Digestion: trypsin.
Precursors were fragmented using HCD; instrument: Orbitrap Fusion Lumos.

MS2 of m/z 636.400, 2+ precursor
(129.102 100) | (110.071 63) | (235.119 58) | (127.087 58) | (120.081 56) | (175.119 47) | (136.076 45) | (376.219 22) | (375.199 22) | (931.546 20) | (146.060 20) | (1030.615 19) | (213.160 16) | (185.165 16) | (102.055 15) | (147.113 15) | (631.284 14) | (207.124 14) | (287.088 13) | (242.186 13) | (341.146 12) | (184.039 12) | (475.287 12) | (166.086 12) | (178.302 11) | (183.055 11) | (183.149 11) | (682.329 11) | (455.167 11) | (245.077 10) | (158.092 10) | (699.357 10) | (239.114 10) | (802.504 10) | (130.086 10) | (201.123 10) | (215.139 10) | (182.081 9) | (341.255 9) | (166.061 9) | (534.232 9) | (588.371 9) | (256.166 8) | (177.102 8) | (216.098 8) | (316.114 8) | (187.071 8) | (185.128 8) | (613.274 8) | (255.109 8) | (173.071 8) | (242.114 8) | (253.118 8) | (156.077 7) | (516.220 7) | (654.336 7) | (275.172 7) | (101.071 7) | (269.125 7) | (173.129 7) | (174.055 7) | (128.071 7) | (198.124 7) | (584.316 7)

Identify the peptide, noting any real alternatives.
LKVETLLVTGAK
Certainty: 99%
Not ruled out: none in contention

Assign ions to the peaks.
immonium E	102.055
y1-H2O	129.102
y1-NH3	130.086
y1	147.113
y2-NH3	201.123
b2	242.186
y3	275.172
b3	341.255
y4	376.219
y5	475.287
y6	588.371
y8	802.504
y9	931.546
y10	1030.615

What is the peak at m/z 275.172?
The peak at m/z 275.172 is the ion y3, which here means the last 3 residues (GAK), charge 1+.

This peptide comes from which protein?
N-myc downstream regulated (O3P69_004730, A0AAW0UAY8), residues 229 to 240.

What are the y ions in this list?
y1, y3, y4, y5, y6, y8, y9 and y10.